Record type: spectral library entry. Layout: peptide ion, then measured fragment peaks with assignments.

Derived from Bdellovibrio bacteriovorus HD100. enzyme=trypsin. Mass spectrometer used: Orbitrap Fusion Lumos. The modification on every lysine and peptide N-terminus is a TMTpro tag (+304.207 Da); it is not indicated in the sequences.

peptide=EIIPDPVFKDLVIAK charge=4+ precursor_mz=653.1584
169.13 : 11 | 201.12 : 1 <internal DL-CO> | 213.07 : 1 | 213.09 : 20 <internal PD> | 213.16 : 2 <internal LV> | 226.82 : 8
226.83 : 3 | 229.12 : 1 <internal DL> | 230.17 : 4 | 233.18 : 1 | 305.21 : 8 <whole tag> | 310.14 : 8 <internal PDP>
318.23 : 2 <y3++> | 330.72 : 2 | 344.20 : 2 <internal PVF> | 348.21 : 3 | 381.21 : 5 | 388.29 : 8
388.75 : 8 | 409.21 : 5 <internal PDPV> | 434.26 : 24 <b1> | 446.27 : 31 | 451.32 : 39 <y1> | 485.28 : 12
488.81 : 5 | 502.81 : 4 | 519.35 : 5 <a2> | 522.36 : 60 <y2> | 547.34 : 59 <b2> | 552.31 : 14
580.38 : 6 <internal FK> | 632.43 : 6 <a3> | 635.44 : 52 <y3> | 659.42 : 4 | 660.42 : 100 <b3> | 695.40 : 35 <internal FKD>
697.97 : 4 <y7++> | 734.51 : 20 <y4> | 760.49 : 3 <internal KDLV> | 771.50 : 9 <y8++> | 776.50 : 3 <internal PVFK> | 780.49 : 4
794.47 : 5 <internal VFKD> | 808.49 : 9 <internal FKDL> | 870.06 : 4 | 872.50 : 60 <b5> | 882.01 : 17 <b10++> | 891.52 : 14 <internal PVFKD>
907.56 : 8 | 938.56 : 5 <b11++> | 962.61 : 3 <y6> | 975.60 : 1 <y12++> | 988.09 : 2 <b12++> | 988.59 : 5
1004.60 : 2 <internal PVFKDL> | 1006.54 : 2 | 1020.64 : 1 | 1068.62 : 3 <b7> | 1103.59 : 4 | 1104.61 : 2
1216.68 : 2 | 1315.75 : 1
Confidence: 0.99

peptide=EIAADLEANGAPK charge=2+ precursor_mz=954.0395
226.82 : 19 | 226.83 : 2 | 230.17 : 6 | 233.18 : 2 | 305.21 : 7 <whole tag> | 319.21 : 2
371.19 : 1 <internal IAAD> | 387.23 : 1 | 388.29 : 3 | 393.26 : 2 | 406.26 : 4 <a1> | 433.25 : 2
434.26 : 27 <b1> | 451.32 : 4 <y1> | 459.27 : 2 | 500.23 : 1 | 519.35 : 3 <a2> | 523.79 : 2
528.57 : 1 | 530.36 : 1 <y2-H2O> | 547.34 : 18 <b2> | 548.37 : 100 <y2> | 590.38 : 2 <a3> | 618.38 : 18 <b3>
619.41 : 8 <y3> | 644.84 : 4 | 661.42 : 2 <a4> | 676.43 : 13 <y4> | 689.41 : 12 <b4> | 745.44 : 2
773.45 : 1 <y5-NH3> | 790.47 : 10 <y5> | 804.44 : 36 <b5> | 844.48 : 2 <y6-NH3> | 861.51 : 11 <y6> | 889.53 : 2 <a6>
917.52 : 12 <b6> | 945.03 : 4 <precursor-H2O++> | 945.53 : 9 <precursor-NH3++> | 990.56 : 5 <y7> | 1018.57 : 4 <a7> | 1046.56 : 22 <b7>
1103.64 : 8 <y8> | 1117.60 : 10 <b8> | 1134.60 : 1 | 1155.77 : 2 | 1204.59 : 1 | 1218.66 : 3 <y9>
1231.64 : 10 <b9> | 1288.67 : 13 <b10> | 1289.69 : 6 <y10> | 1314.69 : 1 | 1331.72 : 5 <a11> | 1342.68 : 4 <b11-NH3>
1359.71 : 24 <b11> | 1473.82 : 3 <y12> | 1674.91 : 2 | 1677.93 : 2 | 1727.92 : 2 | 1728.92 : 4
1734.94 : 3 | 1745.94 : 13 | 1749.95 : 6 | 1751.94 : 9
Confidence: 0.99

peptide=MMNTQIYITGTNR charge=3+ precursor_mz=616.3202
110.07 : 14 | 136.08 : 12 <imm. Y> | 226.82 : 19 | 230.17 : 6 | 251.16 : 24 | 265.16 : 24
286.68 : 8 | 287.18 : 10 | 322.67 : 90 <y6-NH3++> | 323.17 : 100 | 323.22 : 39 | 358.19 : 49
358.69 : 61 | 392.25 : 19 | 415.73 : 7 | 436.25 : 18 <b1> | 447.23 : 10 <y4> | 451.32 : 21
456.25 : 15 | 456.75 : 26 | 501.27 : 4 | 505.33 : 7 | 529.31 : 4 | 530.31 : 5
548.28 : 21 <y5> | 552.37 : 7 | 566.35 : 10 | 567.29 : 20 <b2> | 618.41 : 6 | 644.33 : 11 <y6-NH3>
661.36 : 18 <y6> | 666.42 : 6 | 680.41 : 10 | 681.34 : 20 <b3> | 715.37 : 6 | 716.37 : 8
730.95 : 7 | 734.39 : 7 | 747.46 : 9 | 753.45 : 7 | 765.97 : 5 | 766.47 : 6
782.39 : 6 <b4> | 815.99 : 6 | 816.49 : 9 | 818.49 : 7 | 824.42 : 30 <y7> | 829.45 : 3
882.45 : 3 <a5> | 910.44 : 16 <b5> | 921.44 : 2 | 937.50 : 11 <y8> | 1023.53 : 3 <b6> | 1070.62 : 3
1076.65 : 3 | 1077.62 : 3 | 1099.64 : 3 | 1198.68 : 3 | 1200.70 : 4 | 1297.74 : 3
1300.76 : 3 | 1370.81 : 3 | 1472.85 : 5 | 1474.86 : 3
Confidence: 0.99

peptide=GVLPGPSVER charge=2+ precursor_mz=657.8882
226.82 : 21 | 226.83 : 1 | 230.17 : 4 | 232.18 : 2 | 233.18 : 2 | 266.15 : 1
287.13 : 1 <y2-NH3> | 304.16 : 1 <y2> | 305.21 : 3 <whole tag> | 311.17 : 2 | 321.16 : 8 | 339.17 : 4 <internal PGPS>
362.23 : 7 <b1> | 386.20 : 1 <y3-NH3> | 403.23 : 1 <y3> | 410.24 : 3 | 420.22 : 5 | 433.31 : 7 <a2>
438.23 : 4 <internal PGPSV> | 446.02 : 1 | 447.77 : 2 | 451.32 : 2 | 461.30 : 21 <b2> | 527.28 : 2
539.28 : 2 | 546.39 : 5 <a3> | 567.28 : 5 <internal PGPSVE> | 570.29 : 4 <y5-NH3> | 574.39 : 44 <b3> | 584.30 : 2
585.29 : 2 | 587.31 : 4 <y5> | 636.88 : 1 | 644.33 : 2 <y6> | 648.88 : 4 <precursor-H2O++> | 681.36 : 7
698.37 : 1 | 699.37 : 1 | 706.35 : 2 | 707.34 : 3 | 724.36 : 17 <y7-NH3> | 728.46 : 10 <b5>
741.39 : 28 <y7> | 745.39 : 1 | 837.44 : 3 <y8-NH3> | 854.47 : 8 <y8> | 894.54 : 2 | 912.55 : 2 <b7>
953.54 : 5 <y9> | 979.52 : 2 | 980.52 : 2 | 996.53 : 1 | 1010.55 : 6 | 1011.59 : 1
1064.58 : 1 | 1082.59 : 9 | 1085.60 : 7 | 1136.61 : 10 | 1141.62 : 6 | 1142.62 : 7
1153.63 : 100 | 1158.65 : 51
Confidence: 0.99